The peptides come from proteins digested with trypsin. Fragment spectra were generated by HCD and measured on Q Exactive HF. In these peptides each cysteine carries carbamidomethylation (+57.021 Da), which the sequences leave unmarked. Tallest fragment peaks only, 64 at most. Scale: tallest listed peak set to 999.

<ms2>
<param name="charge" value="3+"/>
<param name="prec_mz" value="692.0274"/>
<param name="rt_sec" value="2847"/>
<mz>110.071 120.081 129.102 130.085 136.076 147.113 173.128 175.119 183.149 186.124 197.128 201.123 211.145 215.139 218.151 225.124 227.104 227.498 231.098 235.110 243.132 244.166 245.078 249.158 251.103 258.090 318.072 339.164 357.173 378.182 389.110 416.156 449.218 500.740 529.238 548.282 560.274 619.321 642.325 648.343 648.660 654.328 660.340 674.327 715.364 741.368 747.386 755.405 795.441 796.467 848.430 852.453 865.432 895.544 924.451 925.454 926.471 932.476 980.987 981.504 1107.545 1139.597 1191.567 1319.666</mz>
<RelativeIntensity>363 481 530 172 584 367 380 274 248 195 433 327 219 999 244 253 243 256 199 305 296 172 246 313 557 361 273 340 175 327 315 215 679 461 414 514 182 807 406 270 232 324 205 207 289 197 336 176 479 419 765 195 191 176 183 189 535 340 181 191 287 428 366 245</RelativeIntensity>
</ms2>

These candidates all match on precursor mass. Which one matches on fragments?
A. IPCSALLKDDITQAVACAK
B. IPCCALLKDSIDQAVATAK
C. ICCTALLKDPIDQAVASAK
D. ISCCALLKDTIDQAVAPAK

A (IPCSALLKDDITQAVACAK). Matches (b and y ions) = 18 for A, 6 for B, 3 for C and 4 for D.

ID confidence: almost certain
Annotation: y1 = 147.113 | y2 = 218.151 | y3 = 378.182 | y4 = 449.218 | y5 = 548.282 | y6 = 619.321 | y7 = 747.386 | y8 = 848.430 | y11 = 1191.567 | y12 = 1319.666 | y12(2+) = 660.340 | y16(2+) = 852.453 | y17(2+) = 932.476 | y18(2+) = 980.987 | y18(3+) = 654.328 | b2 = 211.145 | b5 = 529.238 | b6 = 642.325 | b7 = 755.405 | y1-H2O = 129.102 | y1-NH3 = 130.085 | y2-NH3 = 201.123 | b9-NH3 = 981.504 | a2 = 183.149